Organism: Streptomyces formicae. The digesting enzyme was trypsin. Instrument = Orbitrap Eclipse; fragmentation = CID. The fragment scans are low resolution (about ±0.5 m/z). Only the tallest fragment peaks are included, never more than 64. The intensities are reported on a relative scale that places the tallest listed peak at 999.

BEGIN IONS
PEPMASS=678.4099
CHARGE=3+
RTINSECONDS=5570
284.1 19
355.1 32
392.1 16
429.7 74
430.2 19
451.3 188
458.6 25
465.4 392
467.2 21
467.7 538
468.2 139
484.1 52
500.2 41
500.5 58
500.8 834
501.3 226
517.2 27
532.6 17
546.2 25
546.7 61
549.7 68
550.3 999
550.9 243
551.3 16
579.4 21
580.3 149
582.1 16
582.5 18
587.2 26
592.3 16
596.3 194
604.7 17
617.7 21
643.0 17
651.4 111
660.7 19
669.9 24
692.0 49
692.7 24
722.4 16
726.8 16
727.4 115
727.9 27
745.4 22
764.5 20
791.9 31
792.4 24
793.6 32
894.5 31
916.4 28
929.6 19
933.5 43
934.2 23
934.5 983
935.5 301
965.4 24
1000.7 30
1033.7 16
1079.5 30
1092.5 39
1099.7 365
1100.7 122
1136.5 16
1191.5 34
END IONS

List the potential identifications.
{"[+304.2071]-DLVILAAVPDAAEK[+304.2071]": 0.99}

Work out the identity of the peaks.
451.3,y1+
580.3,y2+
651.4,y3+
934.5,y6+
467.7,y6++
745.4,b4+
929.6,b6+
465.4,b6++
1000.7,b7+
500.8,b7++
1099.7,b8+
550.3,b8++
692.0,b11++
791.9,b13++
916.4,y6-H2O+
579.4,y9-H2O++
727.4,b4-H2O+ or b12++
935.5,y6+ 13C
1100.7,b8+ 13C

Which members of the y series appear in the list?
y1, y2, y3 and y6.

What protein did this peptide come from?
DNA polymerase III subunit gamma/tau (dnaX, A0ABY3WTU4), residues 294 to 307.

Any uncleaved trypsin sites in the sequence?
Count: 0.

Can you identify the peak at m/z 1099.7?
m/z 1099.7 = b8+; the first 8 residues (DLVILAAV), charge 1+.